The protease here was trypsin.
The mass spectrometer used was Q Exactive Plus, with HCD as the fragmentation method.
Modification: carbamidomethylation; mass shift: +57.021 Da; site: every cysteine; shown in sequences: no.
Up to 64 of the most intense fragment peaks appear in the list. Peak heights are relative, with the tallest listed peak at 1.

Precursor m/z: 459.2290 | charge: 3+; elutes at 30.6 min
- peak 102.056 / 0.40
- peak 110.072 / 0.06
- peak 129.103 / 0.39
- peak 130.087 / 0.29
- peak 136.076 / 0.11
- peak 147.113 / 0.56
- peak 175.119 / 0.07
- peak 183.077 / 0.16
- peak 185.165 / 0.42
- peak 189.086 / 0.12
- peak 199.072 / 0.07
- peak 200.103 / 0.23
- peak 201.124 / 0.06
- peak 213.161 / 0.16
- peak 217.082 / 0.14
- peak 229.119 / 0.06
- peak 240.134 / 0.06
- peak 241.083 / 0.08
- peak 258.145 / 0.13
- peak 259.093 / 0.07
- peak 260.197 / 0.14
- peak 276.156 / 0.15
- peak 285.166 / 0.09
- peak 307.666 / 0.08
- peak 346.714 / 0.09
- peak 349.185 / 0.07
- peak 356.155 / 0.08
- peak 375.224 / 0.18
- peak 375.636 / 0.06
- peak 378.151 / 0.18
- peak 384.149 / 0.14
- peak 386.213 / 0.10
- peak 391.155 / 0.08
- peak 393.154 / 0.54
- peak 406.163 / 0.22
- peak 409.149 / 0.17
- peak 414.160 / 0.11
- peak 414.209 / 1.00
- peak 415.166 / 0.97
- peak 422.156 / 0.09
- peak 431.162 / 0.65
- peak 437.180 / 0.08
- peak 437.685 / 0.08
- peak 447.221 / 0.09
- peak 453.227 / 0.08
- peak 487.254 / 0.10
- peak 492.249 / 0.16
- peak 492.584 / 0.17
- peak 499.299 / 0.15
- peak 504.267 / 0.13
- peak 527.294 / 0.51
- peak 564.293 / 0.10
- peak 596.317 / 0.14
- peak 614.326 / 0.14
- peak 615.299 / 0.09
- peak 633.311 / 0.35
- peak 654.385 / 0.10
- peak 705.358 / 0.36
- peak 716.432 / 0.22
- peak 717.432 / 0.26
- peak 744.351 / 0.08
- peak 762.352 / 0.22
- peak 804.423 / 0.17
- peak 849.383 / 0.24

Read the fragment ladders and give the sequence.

The precursor at m/z 459.2290 with charge 3+ has a neutral mass of 1374.665 Da.

Starting from water plus a proton (19.018), the y series reads from the C-terminus:
y1 147.113: +128.095 = K
y2 276.156: +129.043 = E
y3 375.224: +99.068 = V
y4 504.267: +129.043 = E
y5 633.311: +129.044 = E
y6 762.352: +129.041 = E
y7 849.383: +87.031 = S
From the end of the y ladder to the whole peptide (MH+): 526.29 = a stretch of undetermined residues

b-ion ladder, read starting at the N-terminus, from a single proton (1.007):
b? 285.166: +284.159 = a gap, perhaps Q + R
b? 414.209: +129.043 = E
b? 527.294: +113.085 = L/I
b? 614.326: +87.032 = S

Reading, N- to C-terminus: <284.159>ELSEEEVEK (unresolved stretches are given as masses). Any L could be I.

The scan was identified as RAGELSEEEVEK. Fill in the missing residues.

- RAG: calculated 284.160, observed 284.159
Whole peptide: calculated 1374.663 Da, measured 1374.665.

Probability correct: 99%
Matched peaks:
imm(E): 102.056
y_1-H2O: 129.103
y_1-NH3: 130.087
y_1: 147.113
y_2-H2O: 258.145
y_2: 276.156
b_3: 285.166
b_6++: 307.666
y_3: 375.224
a_4: 386.213
b_4: 414.209
parent-H2O+++: 453.227
a_5: 499.299
y_4: 504.267
b_5: 527.294
b_6-H2O: 596.317
b_6: 614.326
y_5-H2O: 615.299
y_5: 633.311
y_6: 762.352
y_7: 849.383